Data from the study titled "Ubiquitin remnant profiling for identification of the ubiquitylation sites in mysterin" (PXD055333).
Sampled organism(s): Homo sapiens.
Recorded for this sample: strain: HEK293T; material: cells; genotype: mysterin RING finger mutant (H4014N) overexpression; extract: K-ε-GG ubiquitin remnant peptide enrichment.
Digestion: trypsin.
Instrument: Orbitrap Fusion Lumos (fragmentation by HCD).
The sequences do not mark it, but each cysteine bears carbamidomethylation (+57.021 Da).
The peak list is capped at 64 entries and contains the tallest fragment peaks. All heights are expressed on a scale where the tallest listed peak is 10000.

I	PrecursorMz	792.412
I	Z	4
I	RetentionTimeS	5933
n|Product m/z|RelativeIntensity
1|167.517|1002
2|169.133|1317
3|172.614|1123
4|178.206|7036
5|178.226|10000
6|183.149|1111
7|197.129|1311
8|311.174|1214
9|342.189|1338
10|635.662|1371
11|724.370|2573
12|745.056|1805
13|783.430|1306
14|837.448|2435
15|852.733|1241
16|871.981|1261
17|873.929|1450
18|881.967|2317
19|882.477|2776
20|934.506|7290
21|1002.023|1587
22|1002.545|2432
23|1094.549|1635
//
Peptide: MPLQELCLHTK[+114.0429]LLAPVNCPIADFLMK (60%)
Measured neutral mass: 3165.619 Da
Peaks accounted for: y6 724.370, y7 837.448, y8 934.506, y9 1094.549, b3 342.189, b14++ 881.967, b18+++ 745.056